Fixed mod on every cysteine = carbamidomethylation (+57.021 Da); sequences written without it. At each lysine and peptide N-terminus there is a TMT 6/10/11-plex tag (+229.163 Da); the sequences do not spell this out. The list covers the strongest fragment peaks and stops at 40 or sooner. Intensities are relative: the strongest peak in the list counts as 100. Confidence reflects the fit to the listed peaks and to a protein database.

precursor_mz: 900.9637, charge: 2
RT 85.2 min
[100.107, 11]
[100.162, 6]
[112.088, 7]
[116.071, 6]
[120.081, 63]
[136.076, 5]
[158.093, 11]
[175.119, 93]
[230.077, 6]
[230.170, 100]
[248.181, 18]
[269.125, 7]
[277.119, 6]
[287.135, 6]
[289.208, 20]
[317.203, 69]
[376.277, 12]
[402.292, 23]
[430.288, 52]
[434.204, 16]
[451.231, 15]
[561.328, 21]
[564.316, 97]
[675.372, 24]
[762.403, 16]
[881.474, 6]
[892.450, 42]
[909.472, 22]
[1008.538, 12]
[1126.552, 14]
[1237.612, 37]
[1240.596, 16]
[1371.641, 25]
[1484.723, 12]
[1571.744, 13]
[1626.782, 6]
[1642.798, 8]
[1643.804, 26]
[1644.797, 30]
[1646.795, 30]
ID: SIMNSFVNDIFER
Chance of being right: 70%
Alternative assignments: SIMNSFVNDLFER, probability 25%
Leucine and isoleucine cannot be told apart here.
Peak labels, assuming the first: 230.170 intact tag, 564.316 y4, 175.119 y1, 317.203 b1, 120.081 F immonium, 430.288 b2, 892.450 y7, 1237.612 b9, 1371.641 y11, 675.372 b4, 402.292 a2, 909.472 b6, 561.328 b3, 289.208 a1, 1240.596 y10, 762.403 b5, 434.204 y3-NH3, 451.231 y3, 1126.552 y9, 1008.538 b7, 1484.723 y12, 158.093 y1-NH3, 112.088 R-NH3 immonium, 277.119 internal FE, 230.077 internal ND, 287.135 y2-NH3, 881.474 a6

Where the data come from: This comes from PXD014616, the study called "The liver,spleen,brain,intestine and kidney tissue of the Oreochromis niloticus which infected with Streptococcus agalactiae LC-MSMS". Species: Oreochromis niloticus niloticus. Conditions of this sample: fraction: 5. The protease here was trypsin. Instrument: Q Exactive, HCD.